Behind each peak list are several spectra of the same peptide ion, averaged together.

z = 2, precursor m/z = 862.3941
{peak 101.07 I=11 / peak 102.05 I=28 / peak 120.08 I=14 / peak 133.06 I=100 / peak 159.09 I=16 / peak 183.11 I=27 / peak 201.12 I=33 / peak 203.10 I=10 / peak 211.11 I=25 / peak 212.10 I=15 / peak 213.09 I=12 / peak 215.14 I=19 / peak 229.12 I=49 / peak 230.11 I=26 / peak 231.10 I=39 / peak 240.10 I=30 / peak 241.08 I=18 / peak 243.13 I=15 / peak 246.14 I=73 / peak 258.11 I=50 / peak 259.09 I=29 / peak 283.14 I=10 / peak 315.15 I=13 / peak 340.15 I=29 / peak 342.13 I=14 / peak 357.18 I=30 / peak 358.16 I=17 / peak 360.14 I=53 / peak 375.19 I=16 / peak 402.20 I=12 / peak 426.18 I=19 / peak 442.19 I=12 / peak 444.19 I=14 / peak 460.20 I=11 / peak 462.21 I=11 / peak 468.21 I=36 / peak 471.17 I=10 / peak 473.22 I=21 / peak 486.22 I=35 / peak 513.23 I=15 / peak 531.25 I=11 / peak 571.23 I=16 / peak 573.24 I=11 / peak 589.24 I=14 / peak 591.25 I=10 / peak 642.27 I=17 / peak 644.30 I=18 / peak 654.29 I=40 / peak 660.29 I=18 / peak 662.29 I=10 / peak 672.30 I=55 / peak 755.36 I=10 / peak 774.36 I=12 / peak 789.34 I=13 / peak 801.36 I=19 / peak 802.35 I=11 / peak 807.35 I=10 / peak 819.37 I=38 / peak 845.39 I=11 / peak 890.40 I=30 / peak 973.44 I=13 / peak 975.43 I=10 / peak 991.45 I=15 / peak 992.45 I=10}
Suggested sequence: EVEQWFATQTEELN - confident, 99%
Modified residues: none
Calculated mass: 1722.7737 Da
Backbone bonds with an ion: 10 of 13
Residues whose order the peaks leave open: E1-V2, Q9-E11
Fragment assignments:
- 133.06: y1+
- 246.14: y2+
- 375.19: y3+
- 229.12: b2+
- 358.16: b3+
- 486.22: b4+
- 672.30: b5+
- 819.37: b6+
- 890.40: b7+
- 991.45: b8+
- 357.18: y3-H2O+
- 211.11: b2-H2O+
- 340.15: b3-H2O+
- 468.21: b4-H2O+
- 654.29: b5-H2O+
- 801.36: b6-H2O+
- 973.44: b8-H2O+
- 102.05: a1+
- 201.12: a2+
- 644.30: a5+
- 203.10: internal TE-CO
- 212.10: internal TQ-H2O
- 213.09: internal TE-H2O
- 215.14: internal EL-CO
- 230.11: internal TQ
- 231.10: internal TE
- 240.10: internal EQ-H2O
- 241.08: internal EE-H2O
- 243.13: internal EL
- 258.11: internal EQ
- 259.09: internal EE
- 315.15: internal QW
- 342.13: internal TEE-H2O
- 360.14: internal TEE
- 402.20: internal ATQT
- 426.18: internal EQW-H2O
- 444.19: internal EQW
- 460.20: internal TQTE
- 462.21: internal QWF
- 473.22: internal TEEL
- 591.25: internal EQWF
- 101.07: Q immonium
- 120.08: F immonium
- 159.09: W immonium
- 802.35: b6-H2O+ isotope
- 992.45: b8+ isotope

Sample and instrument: Material from Homo sapiens was analysed. Acquired with HCD fragmentation.